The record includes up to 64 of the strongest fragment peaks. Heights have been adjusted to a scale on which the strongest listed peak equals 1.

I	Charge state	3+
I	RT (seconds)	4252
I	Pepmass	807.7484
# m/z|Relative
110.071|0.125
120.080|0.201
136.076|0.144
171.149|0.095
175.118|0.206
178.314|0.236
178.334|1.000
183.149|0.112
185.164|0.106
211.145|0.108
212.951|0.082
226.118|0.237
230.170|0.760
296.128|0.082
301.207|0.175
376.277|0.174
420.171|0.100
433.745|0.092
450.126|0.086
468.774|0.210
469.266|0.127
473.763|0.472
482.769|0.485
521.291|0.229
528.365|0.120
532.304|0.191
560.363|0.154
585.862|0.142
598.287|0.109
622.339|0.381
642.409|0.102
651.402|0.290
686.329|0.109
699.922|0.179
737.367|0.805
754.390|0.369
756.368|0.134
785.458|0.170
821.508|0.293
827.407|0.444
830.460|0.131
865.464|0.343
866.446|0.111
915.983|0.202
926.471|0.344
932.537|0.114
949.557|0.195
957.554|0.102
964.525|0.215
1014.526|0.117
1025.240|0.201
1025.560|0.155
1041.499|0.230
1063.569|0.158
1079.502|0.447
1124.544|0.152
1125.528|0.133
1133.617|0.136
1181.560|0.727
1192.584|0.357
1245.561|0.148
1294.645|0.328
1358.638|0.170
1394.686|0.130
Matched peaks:
- y1 +R, 175.118
- y6, 756.368
- y7 +A, 827.407
- y8 +V, 926.471
- y9 +D, 1041.499
- y11 +GM(ox), 1245.561
- y12 +I, 1358.638
- b6, 865.464
- b7 +V, 964.525
- b7(2+), 482.769
- b8(2+) +V, 532.304
- y10-CH4SO, 1124.544
- y11-CH4SO, 1181.560
- y12-CH4SO, 1294.645
- b7-H2O(2+), 473.763
- F immonium, 120.080
- Y immonium, 136.076
- intact tag, 230.170
First choice: AGYTDK(tmt)VVIGM(ox)DVAASEFFR
Chance of being right: 99%
Formula: C106[13C]4H170N25[15N]O33S; Share of listed intensity explained: 38%; Bonds covered: 9 of 19; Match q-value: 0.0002; Species: Homo sapiens; Precursor neutral mass: 2420.223 Da; Residues whose order the peaks leave open: A1-K6, G10-M11, A15-F19

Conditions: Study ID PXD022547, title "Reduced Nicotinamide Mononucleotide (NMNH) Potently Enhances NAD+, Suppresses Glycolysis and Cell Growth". The sample was obtained from Homo sapiens. Sample details: material: cultured cells. The protein sample was treated with trypsin for digestion. Setup: Orbitrap Fusion Lumos, HCD.